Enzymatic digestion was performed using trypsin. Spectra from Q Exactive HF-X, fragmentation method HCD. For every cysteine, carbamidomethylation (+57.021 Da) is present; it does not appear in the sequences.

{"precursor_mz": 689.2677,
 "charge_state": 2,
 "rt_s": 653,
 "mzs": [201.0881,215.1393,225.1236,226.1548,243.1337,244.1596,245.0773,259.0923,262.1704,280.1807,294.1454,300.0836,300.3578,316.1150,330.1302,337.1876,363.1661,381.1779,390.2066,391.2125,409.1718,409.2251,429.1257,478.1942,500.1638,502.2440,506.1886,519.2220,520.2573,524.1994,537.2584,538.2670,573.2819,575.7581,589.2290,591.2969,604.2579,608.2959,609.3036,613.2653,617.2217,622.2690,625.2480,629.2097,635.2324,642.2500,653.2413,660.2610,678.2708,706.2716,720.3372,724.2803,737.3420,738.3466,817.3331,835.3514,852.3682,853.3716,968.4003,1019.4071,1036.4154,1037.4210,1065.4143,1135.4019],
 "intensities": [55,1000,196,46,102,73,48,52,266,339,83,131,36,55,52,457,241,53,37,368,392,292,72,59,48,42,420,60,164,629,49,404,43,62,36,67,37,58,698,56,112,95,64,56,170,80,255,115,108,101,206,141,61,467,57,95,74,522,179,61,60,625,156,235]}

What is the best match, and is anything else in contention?
1. EIS[+79.9663]DDEAEEEK[+4.0251]: 99%

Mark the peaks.
201.0881 -> int. EA, 215.1393 -> a2+, 225.1236 -> b2-H2O+, 243.1337 -> b2+, 245.0773 -> int. DE, 259.0923 -> int. EE, 262.1704 -> y2-H2O+, 280.1807 -> y2+, 316.1150 -> int. DEA, 330.1302 -> int. EAE, 391.2125 -> y3-H2O+, 409.2251 -> y3+, 520.2573 -> y4-H2O+, 538.2670 -> y4+, 575.7581 -> y10-H3PO4++, 591.2969 -> y5-H2O+, 609.3036 -> y5+, 720.3372 -> y6-H2O+, 738.3466 -> y6+, 853.3716 -> y7+, 968.4003 -> y8+, 1037.4210 -> y9-H3PO4+, 1135.4019 -> y9+

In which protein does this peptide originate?
Heat shock protein HSP 90-beta (HSP90AB1, P08238), residues 224 to 234 (other genes whose proteins hold it: 1).

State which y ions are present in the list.
y2, y3, y4, y5, y6, y7, y8 and y9.